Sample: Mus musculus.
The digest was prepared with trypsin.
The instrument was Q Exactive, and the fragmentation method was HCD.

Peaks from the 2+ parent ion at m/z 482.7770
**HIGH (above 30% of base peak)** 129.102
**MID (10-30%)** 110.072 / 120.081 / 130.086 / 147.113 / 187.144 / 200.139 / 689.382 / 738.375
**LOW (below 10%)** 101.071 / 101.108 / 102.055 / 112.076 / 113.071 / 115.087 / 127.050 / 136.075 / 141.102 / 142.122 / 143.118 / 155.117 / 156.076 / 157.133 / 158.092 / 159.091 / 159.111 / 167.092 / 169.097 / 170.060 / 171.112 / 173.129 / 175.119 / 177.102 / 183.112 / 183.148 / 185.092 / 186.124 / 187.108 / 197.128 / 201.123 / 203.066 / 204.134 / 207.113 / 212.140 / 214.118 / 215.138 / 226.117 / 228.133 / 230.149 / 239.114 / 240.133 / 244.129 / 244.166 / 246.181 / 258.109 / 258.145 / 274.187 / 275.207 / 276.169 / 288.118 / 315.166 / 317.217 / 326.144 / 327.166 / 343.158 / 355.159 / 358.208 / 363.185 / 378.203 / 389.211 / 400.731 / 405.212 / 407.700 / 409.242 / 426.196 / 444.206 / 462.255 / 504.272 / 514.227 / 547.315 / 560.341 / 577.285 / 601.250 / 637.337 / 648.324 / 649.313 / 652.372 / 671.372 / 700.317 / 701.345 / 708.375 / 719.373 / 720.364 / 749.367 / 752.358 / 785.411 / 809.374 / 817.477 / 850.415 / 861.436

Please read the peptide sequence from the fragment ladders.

The precursor appears at m/z 482.7770 with charge 2+; its neutral mass is 963.539 Da.

Start at 19.018 (water plus a proton) and follow the y series from the C-terminus:
y1 147.113: +128.095 = K
y2 246.181: +99.068 = V
y3 317.217: +71.036 = A
y(n) 560.341: +243.124 = a gap that may be D + K, or R + S (this step gives no order)
y(n) 689.382: +129.041 = E
y(n) 817.477: +128.095 = K
Step from the last y ion to MH+: 147.07 = F

In the b series, reading runs from the N-terminus and begins at a proton (1.007):
b2 276.169: +275.162 = a gap that may be F + K (this step gives no order)
b3 405.212: +129.043 = E
b(n) 719.373: +314.161 = a gap that may be K + W (this step gives no order)
MH+ minus water minus the last b ion: 227.16 = a gap that may be K + V (this step gives no order)

From these steps alone: FKE{243.124}AVK.

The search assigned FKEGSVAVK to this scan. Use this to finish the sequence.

Gap 243.124 -> GSV (243.122)
Calculated mass 963.539 Da; observed 963.539 Da.

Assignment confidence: high, 99%
Assignments:
  101.11 immonium K
  102.06 immonium E
  120.08 immonium F
  129.10 y(1)-H2O
  130.09 y(1)-NH3
  147.11 y(1)
  226.12 int GSV-H2O
  240.13 int SVA-H2O
  244.13 int GSV
  246.18 y(2)
  258.15 int SVA
  276.17 b(2)
  315.17 int KEG
  317.22 y(3)
  400.73 y(8)-NH3^2
  405.21 b(3)
  409.24 y(8)^2
  560.34 y(6)
  671.37 y(7)-H2O
  689.38 y(7)
  719.37 b(7)
  817.48 y(8)